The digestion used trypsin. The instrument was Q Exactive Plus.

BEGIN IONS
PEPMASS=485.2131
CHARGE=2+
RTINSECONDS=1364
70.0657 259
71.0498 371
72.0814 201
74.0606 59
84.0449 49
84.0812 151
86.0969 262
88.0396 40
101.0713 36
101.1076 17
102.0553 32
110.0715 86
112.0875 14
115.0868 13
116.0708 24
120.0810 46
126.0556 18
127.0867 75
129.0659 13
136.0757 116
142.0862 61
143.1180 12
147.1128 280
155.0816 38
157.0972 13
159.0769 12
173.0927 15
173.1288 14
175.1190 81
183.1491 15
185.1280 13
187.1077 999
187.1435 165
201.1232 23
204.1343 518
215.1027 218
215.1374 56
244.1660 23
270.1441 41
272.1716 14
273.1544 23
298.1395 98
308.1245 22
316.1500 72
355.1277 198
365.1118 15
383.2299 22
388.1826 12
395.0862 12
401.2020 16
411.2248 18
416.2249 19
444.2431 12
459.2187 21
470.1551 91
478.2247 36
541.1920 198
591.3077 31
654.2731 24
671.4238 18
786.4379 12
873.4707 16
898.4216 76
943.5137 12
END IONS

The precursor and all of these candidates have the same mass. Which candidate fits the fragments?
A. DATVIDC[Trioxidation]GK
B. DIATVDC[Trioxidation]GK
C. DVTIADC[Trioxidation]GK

DVTIADC[Trioxidation]GK (C). Matched b and y ions by option: 4 for A, 5 for B and 8 for C.

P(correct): 90%
Fragment annotation: 72.0814 -> Imm-V, 74.0606 -> Imm-T, 84.0812 -> Imm-K-NH3, 86.0969 -> Imm-L/I, 88.0396 -> a1, 101.1076 -> Imm-K, 147.1128 -> y1, 173.1288 -> int(VT-CO), 185.1280 -> int(IA), 187.1077 -> a2, 187.1435 -> int(TI-CO), 201.1232 -> int(VT), 204.1343 -> y2, 215.1027 -> b2, 215.1374 -> int(TI), 298.1395 -> b3-H2O, 316.1500 -> b3, 355.1277 -> y3, 395.0862 -> int(ADC[Trioxidation]G), 401.2020 -> int(TIAD), 411.2248 -> b4-H2O, 470.1551 -> y4, 541.1920 -> y5, 654.2731 -> y6